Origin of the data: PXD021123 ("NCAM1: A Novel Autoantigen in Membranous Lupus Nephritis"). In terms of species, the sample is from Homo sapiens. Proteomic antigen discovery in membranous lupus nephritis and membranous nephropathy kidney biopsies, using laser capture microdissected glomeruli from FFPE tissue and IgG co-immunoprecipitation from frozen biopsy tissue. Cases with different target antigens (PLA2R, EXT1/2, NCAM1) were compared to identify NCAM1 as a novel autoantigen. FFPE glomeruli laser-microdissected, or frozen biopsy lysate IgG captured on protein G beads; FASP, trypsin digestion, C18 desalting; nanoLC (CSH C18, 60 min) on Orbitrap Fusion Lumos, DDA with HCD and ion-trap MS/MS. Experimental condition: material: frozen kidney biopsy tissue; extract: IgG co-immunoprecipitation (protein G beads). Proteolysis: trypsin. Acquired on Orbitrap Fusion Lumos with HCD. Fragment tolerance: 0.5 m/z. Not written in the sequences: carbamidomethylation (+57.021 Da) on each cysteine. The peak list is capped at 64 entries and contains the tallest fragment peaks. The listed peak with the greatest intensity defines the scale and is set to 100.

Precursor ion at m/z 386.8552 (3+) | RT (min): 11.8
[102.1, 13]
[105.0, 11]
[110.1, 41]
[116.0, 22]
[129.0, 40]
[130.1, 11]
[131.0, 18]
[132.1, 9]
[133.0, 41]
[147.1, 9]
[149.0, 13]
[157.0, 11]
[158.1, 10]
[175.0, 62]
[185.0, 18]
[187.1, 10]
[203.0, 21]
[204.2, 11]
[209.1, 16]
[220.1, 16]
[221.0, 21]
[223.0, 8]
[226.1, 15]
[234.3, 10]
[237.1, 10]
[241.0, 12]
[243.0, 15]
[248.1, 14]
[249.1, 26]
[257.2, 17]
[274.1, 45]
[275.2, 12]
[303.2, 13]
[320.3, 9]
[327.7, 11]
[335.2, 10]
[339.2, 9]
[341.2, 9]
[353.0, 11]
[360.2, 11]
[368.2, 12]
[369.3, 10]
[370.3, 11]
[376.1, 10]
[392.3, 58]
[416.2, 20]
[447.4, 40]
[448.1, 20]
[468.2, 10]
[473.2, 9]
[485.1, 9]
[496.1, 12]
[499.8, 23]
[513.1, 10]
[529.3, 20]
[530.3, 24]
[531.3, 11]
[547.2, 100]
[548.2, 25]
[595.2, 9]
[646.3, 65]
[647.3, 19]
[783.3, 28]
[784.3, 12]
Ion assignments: {"175.0": "y1 +R", "274.1": "y2 +V", "547.2": "y4 +CL", "646.3": "y5 +V", "783.3": "y6 +H", "392.3": "y6++", "499.8": "y8++ +SQ", "376.1": "b3 +CSQ", "513.1": "b4 +H", "157.0": "y1-H2O", "133.0": "a1", "248.1": "b4-H2O++ or b2", "110.1": "imm(H)", "548.2": "y4 13C", "647.3": "y5 13C", "784.3": "y6 13C"}
Candidate peptides:
1. CSQHVCLVR (very strong, 99%)
Theoretical neutral mass: 1157.5434 Da; Mass error: +0.3 ppm; Explained intensity: 45%; Organism: Homo sapiens; Order not shown by the fragments: S2-Q3, C6-L7